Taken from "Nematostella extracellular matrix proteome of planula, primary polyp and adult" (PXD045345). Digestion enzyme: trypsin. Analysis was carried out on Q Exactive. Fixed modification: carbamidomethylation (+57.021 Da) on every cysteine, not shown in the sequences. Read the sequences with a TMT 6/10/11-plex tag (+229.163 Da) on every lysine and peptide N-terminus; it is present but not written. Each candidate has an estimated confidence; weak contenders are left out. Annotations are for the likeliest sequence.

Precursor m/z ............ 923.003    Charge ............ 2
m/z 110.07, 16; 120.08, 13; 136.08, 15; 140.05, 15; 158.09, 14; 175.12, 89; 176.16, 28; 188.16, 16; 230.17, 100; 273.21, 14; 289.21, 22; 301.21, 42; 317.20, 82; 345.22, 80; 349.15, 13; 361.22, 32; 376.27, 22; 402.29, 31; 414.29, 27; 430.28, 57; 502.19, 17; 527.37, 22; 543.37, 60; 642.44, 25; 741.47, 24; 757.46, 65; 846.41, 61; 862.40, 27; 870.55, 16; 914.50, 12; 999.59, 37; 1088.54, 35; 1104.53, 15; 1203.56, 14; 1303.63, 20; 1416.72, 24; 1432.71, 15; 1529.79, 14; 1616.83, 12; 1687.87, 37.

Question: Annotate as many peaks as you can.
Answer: y1 (175.12), y3 (345.22), y8 (846.41), y10 (1088.54), y11 (1203.56), b1 (317.20), b2 (430.28), b3 (543.37), b4 (642.44), b5 (757.46), b6 (870.55), b7 (999.59), y1-NH3 (158.09), a1 (289.21), a2 (402.29), internal PGTMD (502.19), whole tag (230.17)

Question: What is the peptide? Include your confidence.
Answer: SILVDLEPGTMDAVR
Match confidence: high